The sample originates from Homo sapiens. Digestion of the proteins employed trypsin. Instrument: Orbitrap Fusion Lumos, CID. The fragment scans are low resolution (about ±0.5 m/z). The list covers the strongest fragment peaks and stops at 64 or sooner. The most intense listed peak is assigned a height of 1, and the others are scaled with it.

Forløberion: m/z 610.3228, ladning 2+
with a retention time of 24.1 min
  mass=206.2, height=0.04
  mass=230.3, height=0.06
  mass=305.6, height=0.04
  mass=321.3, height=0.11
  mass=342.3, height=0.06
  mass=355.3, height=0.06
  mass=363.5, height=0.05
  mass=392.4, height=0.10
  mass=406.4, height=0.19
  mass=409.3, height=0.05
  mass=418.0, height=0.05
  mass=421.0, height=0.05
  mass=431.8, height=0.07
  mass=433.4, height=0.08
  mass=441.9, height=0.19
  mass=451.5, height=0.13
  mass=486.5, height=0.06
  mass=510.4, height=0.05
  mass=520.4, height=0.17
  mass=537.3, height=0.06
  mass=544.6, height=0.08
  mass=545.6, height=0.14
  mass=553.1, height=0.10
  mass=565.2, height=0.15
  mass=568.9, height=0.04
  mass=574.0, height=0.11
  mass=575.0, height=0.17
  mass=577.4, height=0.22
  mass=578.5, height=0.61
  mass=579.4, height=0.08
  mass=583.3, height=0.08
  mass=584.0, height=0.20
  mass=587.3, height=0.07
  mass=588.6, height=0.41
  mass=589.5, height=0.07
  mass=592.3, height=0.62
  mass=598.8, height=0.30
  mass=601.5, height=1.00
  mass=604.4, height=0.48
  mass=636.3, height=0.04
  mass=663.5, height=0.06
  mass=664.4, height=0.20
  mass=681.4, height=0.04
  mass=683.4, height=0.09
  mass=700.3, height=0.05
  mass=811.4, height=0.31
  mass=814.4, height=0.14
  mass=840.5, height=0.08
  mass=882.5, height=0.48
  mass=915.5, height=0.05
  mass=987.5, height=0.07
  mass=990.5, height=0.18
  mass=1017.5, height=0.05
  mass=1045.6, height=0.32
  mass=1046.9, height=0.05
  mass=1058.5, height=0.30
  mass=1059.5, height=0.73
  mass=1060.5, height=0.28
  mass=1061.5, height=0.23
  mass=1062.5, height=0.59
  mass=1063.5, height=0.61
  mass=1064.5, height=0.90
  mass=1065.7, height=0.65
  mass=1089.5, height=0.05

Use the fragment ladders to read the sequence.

Precursor m/z 610.3228, charge 2+, neutral mass 1218.631 Da.

y ions: C-terminus first, starting mass water plus a proton (19.018):
y(n) 409.3: +390.3 = a gap of unknown composition
y(n) 537.3: +128.0 = Q
y(n) 700.3: +163.0 = Y
y(n) 814.4: +114.1 = N
From the end of the y ladder to the whole peptide (MH+): 405.2 = T with the terminal +304.21

b ions: N-terminus first, starting mass one proton (1.007):
b1 406.4: +405.4 = T with the terminal +304.21
b2 520.4: +114.0 = N
b3 683.4: +163.0 = Y
b4 811.4: +128.0 = Q
b5 882.5: +71.1 = A
b6 1045.6: +163.1 = Y
The gap from the last b ion to the whole peptide (MH+, less water) is 156.0, which corresponds to R

The match is the peptide [+304.2071]-TNYQAYR. Its calculated mass is 1218.632 Da.

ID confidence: high, 99%
Assigned peaks: precursor-H2O++ at 601.5, b5 at 882.5, b6 at 1045.6, b4 at 811.4, b1 at 406.4, b2 at 520.4, y6 at 814.4, b3 at 683.4, y4 at 537.3, y5 at 700.3, y3 at 409.3, a6 at 1017.5